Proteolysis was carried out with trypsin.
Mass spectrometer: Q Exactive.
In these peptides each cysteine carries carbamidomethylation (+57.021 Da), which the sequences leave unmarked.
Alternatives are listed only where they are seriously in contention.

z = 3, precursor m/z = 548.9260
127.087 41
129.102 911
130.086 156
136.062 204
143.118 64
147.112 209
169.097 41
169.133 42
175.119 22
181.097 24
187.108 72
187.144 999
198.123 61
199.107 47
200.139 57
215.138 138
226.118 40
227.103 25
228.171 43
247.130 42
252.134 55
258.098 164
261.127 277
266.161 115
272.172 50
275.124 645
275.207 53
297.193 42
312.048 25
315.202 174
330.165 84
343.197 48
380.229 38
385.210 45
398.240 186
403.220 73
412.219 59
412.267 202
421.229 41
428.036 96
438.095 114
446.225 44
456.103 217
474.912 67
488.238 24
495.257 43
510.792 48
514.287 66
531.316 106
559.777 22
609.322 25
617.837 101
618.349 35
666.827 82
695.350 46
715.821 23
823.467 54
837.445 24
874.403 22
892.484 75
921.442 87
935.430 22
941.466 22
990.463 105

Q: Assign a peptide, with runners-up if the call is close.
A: TLDVKS[+79.9663]PEAKT[+79.9663]PAK - 0.99

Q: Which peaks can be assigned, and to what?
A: y1 +K 147.112, y3 +PA 315.202, y6 +AKT[+79.9663] 695.350, y8 +PE 921.442, y12++ 715.821, b2 +TL 215.138, b3 +D 330.165, y1-H2O 129.102, y1-NH3 130.086, y2-H2O 200.139, y3-H2O 297.193, y4-H3PO4 398.240, y8-H3PO4 823.467, y9-H3PO4 990.463, y10-H3PO4++ 559.777, y11-H3PO4++ 609.322, y12-H3PO4++ 666.827, a2 187.144, int. DVK 343.197

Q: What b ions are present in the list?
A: b2 and b3.